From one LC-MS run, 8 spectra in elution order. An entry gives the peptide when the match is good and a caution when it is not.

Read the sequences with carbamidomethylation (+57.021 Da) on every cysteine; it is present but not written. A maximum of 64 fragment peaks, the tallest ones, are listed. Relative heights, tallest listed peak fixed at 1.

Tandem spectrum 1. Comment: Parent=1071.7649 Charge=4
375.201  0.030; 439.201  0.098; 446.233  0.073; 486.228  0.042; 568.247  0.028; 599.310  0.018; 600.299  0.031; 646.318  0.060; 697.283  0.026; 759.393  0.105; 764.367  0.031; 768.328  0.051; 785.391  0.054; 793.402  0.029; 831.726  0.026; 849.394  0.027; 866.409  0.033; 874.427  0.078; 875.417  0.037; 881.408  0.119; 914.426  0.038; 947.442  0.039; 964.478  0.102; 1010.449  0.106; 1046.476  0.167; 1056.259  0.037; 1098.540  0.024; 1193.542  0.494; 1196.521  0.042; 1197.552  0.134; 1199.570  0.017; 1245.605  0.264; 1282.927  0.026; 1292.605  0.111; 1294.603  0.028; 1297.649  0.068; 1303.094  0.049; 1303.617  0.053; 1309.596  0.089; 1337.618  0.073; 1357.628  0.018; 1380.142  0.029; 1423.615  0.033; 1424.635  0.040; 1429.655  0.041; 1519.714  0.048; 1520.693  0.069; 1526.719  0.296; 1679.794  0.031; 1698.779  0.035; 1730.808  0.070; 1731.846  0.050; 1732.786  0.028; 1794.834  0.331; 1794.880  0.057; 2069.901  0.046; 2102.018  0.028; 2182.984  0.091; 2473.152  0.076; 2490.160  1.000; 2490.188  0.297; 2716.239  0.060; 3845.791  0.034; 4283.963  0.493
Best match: M[Oxidation]KYEEAIEWLNKQDPPILNEEGNPHVFGDDIAEAAER
Conf.: very high
Fragment ions: {"y11": 1193.542, "b14": 1794.834, "y23": 2490.188, "y14": 1526.719, "y23^2": 1245.605, "y10": 1046.476, "b7": 881.408, "y12": 1292.605, "b8": 1010.449, "y7": 759.393, "b3": 439.201, "y20": 2182.984, "b10": 1309.596, "y8": 874.427, "y23-NH3": 2473.152, "y4": 446.233, "y6": 646.318, "y25-NH3": 2716.239, "b6": 768.328, "y24^2": 1303.094, "y19": 2069.901, "y9-H2O^2": 486.228, "b9": 1196.521, "y13": 1429.655, "y34": 3845.791, "b13": 1679.794, "y3": 375.201, "y24-NH3^2": 1294.603, "b4": 568.247, "b17": 2102.018, "y16^2": 849.394, "b5": 697.283}

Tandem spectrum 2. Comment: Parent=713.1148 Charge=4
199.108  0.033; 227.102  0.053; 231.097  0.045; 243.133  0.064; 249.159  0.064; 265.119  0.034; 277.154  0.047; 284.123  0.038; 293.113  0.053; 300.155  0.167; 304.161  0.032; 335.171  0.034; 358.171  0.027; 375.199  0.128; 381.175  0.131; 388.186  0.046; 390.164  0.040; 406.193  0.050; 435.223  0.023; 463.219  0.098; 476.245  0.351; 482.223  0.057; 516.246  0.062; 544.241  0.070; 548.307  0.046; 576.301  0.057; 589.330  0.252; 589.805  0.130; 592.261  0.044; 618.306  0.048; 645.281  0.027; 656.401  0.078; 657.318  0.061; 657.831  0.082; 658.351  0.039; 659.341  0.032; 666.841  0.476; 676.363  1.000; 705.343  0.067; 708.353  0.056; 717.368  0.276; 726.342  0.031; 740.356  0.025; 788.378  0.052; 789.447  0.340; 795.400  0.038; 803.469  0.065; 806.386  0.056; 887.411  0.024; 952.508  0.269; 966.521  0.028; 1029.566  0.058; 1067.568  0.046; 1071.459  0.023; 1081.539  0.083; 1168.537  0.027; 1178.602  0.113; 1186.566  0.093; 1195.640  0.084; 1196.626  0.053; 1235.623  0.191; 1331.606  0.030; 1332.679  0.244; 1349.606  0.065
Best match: QTNVQEGEAGGITQQIGATYFPVEAIK
Conf.: low
Fragment ions: {"y11-NH3^2": 589.805, "y11-NH3": 1178.602, "y11": 1195.640, "y6": 656.401, "y7": 803.469, "y9": 1067.568, "y8": 966.521, "b11": 1071.459}
Likely also present: GIEYLETPGPEYLSLTAER [z=3] - b3 300.155, y2 304.161, y3 375.199, b4 463.219, y4 476.245, b5 576.301, y5 589.330, y6 676.363, b6 705.343, y7 789.447, b7 806.386, y8 952.508, b11 1186.566, y11 1235.623, y12 1332.679

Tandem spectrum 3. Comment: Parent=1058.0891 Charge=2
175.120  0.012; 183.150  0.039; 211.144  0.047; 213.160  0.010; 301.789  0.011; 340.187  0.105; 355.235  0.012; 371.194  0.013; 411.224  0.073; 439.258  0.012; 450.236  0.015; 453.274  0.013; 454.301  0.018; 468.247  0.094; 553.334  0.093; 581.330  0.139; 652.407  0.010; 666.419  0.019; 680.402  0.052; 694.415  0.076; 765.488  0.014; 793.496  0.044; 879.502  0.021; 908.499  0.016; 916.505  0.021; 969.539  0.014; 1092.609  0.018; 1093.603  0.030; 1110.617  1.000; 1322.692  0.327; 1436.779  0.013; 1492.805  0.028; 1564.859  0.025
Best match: LVPLEAGIPDPPGLSEELLR
Conf.: high
Fragment ions: {"y10": 1110.617, "y12": 1322.692, "PLEAGI internal": 581.330, "PLE internal": 340.187, "PLEAG internal": 468.247, "PLEA internal": 411.224, "b7": 680.402, "PL internal": 211.144, "b8": 793.496, "PL-CO internal": 183.150, "y10-NH3": 1093.603, "y14": 1492.805, "y8": 916.505, "y10-H2O": 1092.609, "a8": 765.488, "LEAG internal": 371.194, "VPLE internal": 439.258, "y1": 175.120, "a7": 652.407, "b2": 213.160}

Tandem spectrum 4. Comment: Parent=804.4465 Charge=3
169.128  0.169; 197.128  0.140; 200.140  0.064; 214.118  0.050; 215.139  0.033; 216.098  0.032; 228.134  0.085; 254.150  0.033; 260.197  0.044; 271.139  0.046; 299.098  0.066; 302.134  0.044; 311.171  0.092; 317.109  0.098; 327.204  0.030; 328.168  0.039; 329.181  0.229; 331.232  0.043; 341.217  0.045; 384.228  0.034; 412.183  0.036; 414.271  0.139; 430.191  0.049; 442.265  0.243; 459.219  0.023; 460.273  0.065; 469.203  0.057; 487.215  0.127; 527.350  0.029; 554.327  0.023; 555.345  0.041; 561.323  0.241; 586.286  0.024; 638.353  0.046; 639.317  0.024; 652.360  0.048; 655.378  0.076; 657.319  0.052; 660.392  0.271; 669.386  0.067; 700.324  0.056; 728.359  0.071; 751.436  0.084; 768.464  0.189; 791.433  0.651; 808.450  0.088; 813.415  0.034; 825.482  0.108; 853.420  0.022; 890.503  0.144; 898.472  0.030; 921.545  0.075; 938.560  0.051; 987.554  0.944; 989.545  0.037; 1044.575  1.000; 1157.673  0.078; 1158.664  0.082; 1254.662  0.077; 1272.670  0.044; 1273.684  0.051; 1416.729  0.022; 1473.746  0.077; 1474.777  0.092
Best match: LTNIINVGIGGSDLGPVMVTEALK
Conf.: very high
Fragment ions: {"y10": 1044.575, "y9": 987.554, "y7": 791.433, "y6": 660.392, "b4": 442.265, "y5": 561.323, "b3": 329.181, "b7": 768.464, "y8": 890.503, "b2-H2O": 197.128, "a4": 414.271, "b8": 825.482, "GGSD internal": 317.109, "b3-H2O": 311.171, "b8-NH3": 808.450, "NI internal": 228.134, "b7-NH3": 751.436, "y11": 1157.673, "b13": 1254.662, "y15": 1473.746, "b9-NH3": 921.545, "b6": 669.386, "y4": 460.273, "NI-CO internal": 200.140, "y12+i": 1273.684, "b9": 938.560, "NV internal": 214.118, "b6-NH3": 652.360, "NVG internal": 271.139, "NII internal": 341.217, "TEA internal": 302.134, "y2": 260.197, "y12": 1272.670, "y3": 331.232, "b5": 555.345, "PVM internal": 328.168, "b2": 215.139, "GPV internal": 254.150, "TN internal": 216.098, "INV internal": 327.204, "y14": 1416.729}

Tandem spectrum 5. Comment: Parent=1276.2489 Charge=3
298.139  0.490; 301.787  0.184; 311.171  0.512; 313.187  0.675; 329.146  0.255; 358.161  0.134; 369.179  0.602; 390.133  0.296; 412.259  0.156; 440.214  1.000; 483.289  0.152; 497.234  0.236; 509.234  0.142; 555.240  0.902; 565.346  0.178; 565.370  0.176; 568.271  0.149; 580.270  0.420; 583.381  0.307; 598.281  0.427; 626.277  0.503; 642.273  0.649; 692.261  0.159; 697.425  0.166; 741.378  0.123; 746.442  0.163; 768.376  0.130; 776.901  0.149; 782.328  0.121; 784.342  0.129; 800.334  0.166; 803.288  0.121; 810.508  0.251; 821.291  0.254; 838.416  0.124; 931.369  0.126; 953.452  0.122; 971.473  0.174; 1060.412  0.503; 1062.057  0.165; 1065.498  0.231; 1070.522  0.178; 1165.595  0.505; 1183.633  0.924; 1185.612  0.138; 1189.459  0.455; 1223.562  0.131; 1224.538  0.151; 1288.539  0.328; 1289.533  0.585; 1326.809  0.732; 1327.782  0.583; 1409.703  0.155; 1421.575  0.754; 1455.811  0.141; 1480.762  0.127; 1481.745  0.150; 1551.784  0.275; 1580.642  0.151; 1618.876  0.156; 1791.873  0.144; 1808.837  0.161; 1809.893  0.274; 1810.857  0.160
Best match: LVSLGLNLDEEPEAAADAPAAAEGTPAAETGDSAMEEVD
Conf.: low
Fragment ions: {"b11": 1183.633, "y14": 1421.575, "b11-H2O": 1165.595, "b6": 583.381, "b15": 1551.784, "b8": 810.508, "b6-H2O": 565.370, "b7": 697.425, "b13": 1409.703, "b18-NH3": 1791.873, "b14": 1480.762}

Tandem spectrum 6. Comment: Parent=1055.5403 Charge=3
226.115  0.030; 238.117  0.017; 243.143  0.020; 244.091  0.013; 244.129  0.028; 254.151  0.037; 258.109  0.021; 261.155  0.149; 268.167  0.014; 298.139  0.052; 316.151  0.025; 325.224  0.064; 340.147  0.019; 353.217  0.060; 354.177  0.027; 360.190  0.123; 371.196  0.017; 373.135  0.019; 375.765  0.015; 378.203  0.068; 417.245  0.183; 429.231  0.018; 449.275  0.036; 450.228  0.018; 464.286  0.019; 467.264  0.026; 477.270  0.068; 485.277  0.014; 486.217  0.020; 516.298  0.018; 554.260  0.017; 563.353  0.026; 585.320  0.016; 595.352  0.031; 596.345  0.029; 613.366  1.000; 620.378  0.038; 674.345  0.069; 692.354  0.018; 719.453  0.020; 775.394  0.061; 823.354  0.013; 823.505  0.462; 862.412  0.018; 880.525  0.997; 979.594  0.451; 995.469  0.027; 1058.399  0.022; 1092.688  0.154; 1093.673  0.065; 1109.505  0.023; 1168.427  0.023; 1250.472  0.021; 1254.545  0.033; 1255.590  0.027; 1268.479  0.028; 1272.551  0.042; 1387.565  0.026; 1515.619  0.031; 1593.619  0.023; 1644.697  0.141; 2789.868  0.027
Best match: LTYVGSATSDNYDQELDSLLVGPIPVGVNK
Conf.: high
Fragment ions: {"y6": 613.366, "y9": 880.525, "y8": 823.505, "y10": 979.594, "y4": 417.245, "y11": 1092.688, "y2": 261.155, "b15": 1644.697, "b3-H2O": 360.190, "b7-H2O": 674.345, "b4": 477.270, "b3": 378.203, "b8-H2O": 775.394, "PVGV internal": 353.217, "LDS-H2O internal": 298.139, "VGP internal": 254.151, "a4": 449.275, "b12-H2O": 1254.545, "y6-NH3": 596.345, "y2-NH3": 244.129, "b10": 995.469, "PVGVN internal": 467.264, "PIPVGV internal": 563.353, "LDS internal": 316.151, "b11": 1109.505, "QE internal": 258.109, "y2-H2O": 243.143, "DQEL internal": 486.217, "DQE internal": 373.135, "PIPVG internal": 464.286, "b7": 692.354, "LDSL internal": 429.231, "GPI internal": 268.167, "DQ internal": 244.091}

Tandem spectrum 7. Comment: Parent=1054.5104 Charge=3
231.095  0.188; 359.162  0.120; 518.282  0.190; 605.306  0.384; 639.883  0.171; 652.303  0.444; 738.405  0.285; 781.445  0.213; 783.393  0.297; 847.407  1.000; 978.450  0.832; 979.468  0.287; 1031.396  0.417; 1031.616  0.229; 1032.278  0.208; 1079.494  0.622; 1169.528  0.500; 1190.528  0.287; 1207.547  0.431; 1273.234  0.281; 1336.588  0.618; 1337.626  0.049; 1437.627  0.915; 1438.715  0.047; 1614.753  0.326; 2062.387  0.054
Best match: EQLNNALGAEEIIESLTEQTMNQSEEIK
Conf.: high
Fragment ions: {"y7": 847.407, "y12": 1437.627, "y8": 978.450, "y9": 1079.494, "y11": 1336.588, "b11": 1169.528, "b6-H2O": 652.303, "y10": 1207.547, "y5": 605.306, "b7": 783.393, "y10-NH3": 1190.528, "y4": 518.282, "TE internal": 231.095}

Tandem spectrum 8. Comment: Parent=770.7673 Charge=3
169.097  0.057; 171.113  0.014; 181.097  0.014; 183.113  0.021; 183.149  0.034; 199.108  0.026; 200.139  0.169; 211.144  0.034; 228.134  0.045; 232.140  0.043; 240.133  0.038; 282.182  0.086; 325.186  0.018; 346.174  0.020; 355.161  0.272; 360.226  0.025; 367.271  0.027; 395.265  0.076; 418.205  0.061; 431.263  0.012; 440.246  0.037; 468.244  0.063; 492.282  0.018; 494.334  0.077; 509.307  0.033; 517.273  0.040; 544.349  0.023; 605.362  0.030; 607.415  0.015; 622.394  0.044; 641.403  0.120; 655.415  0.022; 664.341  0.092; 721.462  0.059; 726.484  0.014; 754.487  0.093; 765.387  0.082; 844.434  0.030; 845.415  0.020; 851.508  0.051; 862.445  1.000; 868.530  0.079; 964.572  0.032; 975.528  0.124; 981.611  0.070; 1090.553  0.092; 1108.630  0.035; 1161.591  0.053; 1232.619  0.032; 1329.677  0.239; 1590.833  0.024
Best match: NLPIALVFLPAADIPTFVGEGR
Conf.: very high
Fragment ions: {"y8": 862.445, "PAAD internal": 355.161, "y13": 1329.677, "a2": 200.139, "y9": 975.528, "PIALVF internal": 641.403, "y6": 664.341, "y10": 1090.553, "PIA internal": 282.182, "y7": 765.387, "b8": 868.530, "PIALV internal": 494.334, "LPIA internal": 395.265, "b9": 981.611, "PAADI internal": 468.244, "y4": 418.205, "b7": 721.462, "PA internal": 169.097, "y11": 1161.591, "b8-NH3": 851.508, "b2": 228.134, "b6": 622.394, "y2": 232.140, "y5": 517.273, "PAA internal": 240.133, "LP internal": 211.144, "LP-CO internal": 183.149, "b5": 509.307, "y12": 1232.619, "y8-H2O": 844.434, "b6-NH3": 605.362, "PT internal": 199.108, "LVF internal": 360.226, "PTF internal": 346.174, "y8-NH3": 845.415, "b3": 325.186, "b5-NH3": 492.282, "y3^2": 181.097, "PT-CO internal": 171.113, "ALVF internal": 431.263}

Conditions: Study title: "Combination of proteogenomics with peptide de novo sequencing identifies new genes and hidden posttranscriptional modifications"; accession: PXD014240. The sample was taken from Sordaria macrospora. Sample conditions: strain: R19027 (wild type); genotype: wild type; genome: PRJNA391581; material: mycelium; time: 7 days; medium: BMM liquid medium; method: trypsin digestion, pH 8. Enzyme used for proteolysis: trypsin.